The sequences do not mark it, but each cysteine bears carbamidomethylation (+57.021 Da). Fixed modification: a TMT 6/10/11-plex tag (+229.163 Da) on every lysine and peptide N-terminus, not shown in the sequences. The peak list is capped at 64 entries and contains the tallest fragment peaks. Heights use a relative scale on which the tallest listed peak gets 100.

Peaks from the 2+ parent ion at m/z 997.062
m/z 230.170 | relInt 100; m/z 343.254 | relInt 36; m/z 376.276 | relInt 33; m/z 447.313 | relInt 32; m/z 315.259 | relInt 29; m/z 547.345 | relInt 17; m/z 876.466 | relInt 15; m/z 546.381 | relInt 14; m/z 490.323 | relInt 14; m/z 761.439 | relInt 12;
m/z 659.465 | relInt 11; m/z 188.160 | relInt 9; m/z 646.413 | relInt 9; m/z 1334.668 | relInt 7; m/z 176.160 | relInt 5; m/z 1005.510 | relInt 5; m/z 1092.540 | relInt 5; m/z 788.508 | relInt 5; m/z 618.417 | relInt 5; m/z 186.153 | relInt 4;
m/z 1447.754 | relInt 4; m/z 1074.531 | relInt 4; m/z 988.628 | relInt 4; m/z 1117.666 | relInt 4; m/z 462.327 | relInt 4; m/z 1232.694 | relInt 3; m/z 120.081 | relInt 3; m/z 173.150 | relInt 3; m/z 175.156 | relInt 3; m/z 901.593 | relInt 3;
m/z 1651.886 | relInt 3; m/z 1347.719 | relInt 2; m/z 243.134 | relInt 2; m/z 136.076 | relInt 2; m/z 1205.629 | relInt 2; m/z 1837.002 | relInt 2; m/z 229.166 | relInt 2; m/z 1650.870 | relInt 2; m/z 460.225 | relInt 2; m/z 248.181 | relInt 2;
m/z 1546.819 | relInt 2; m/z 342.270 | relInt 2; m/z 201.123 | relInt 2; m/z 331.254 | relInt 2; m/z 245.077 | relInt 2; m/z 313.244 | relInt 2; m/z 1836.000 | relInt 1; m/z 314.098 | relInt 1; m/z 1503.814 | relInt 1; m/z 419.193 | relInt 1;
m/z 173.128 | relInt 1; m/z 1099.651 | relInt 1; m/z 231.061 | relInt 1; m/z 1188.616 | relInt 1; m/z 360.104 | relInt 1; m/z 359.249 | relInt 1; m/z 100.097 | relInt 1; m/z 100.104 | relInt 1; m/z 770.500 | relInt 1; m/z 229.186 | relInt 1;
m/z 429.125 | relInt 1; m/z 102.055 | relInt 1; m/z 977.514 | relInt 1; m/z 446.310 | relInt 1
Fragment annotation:
* 376.276 = y1+ +K
* 447.313 = y2+ +A
* 546.381 = y3+ +V
* 659.465 = y4+ +L
* 788.508 = y5+ +E
* 901.593 = y6+ +L
* 988.628 = y7+ +S
* 1117.666 = y8+ +E
* 1232.694 = y9+ +D
* 1347.719 = y10+ +D
* 1503.814 = y12+ +GV
* 1650.870 = y13+ +F
* 343.254 = b1+ +I
* 490.323 = b2+ +F
* 547.345 = b3+ +G
* 646.413 = b4+ +V
* 761.439 = b5+ +D
* 876.466 = b6+ +D
* 1005.510 = b7+ +E
* 1092.540 = b8+ +S
* 1205.629 = b9+ +L
* 1334.668 = b10+ +E
* 1447.754 = b11+ +L
* 1546.819 = b12+ +V
* 359.249 = y1-NH3+
* 770.500 = y5-H2O+
* 1099.651 = y8-H2O+
* 1074.531 = b8-H2O+
* 315.259 = a1+
* 462.327 = a2+
* 618.417 = a4+
* 977.514 = a7+
* 173.128 = int. SL-CO
* 201.123 = int. SL
* 231.061 = int. DD
* 243.134 = int. LE
* 245.077 = int. DE
* 360.104 = int. DDE
* 419.193 = int. FGVD
* 102.055 = immonium E
* 120.081 = immonium F
* 230.170 = cleaved tag
* 1651.886 = y13+ iso1
Putative peptide: IFGVDDESLELVAK
How sure: 90%
Also possible: none found
Mods: only the fixed ones
Chemical formula: C85[13C]8H151N17[15N]2O28
Calculated mass: 1992.1185 Da
Bond coverage: 13 of 13
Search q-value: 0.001
Precursor neutral mass: 1992.109 Da

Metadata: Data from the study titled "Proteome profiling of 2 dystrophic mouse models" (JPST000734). Sample: Mus musculus. Sample conditions: strain: C57BL/6 background; material: tibialis anterior muscle; health: mixed: healthy and Duchenne muscular dystrophy models; multiplexed genotypes: wild type, mdx, mdx52 (3 mice each); fraction: IEF fraction 10. The proteins underwent trypsin digestion. Recorded with HCD fragmentation (instrument: Q Exactive).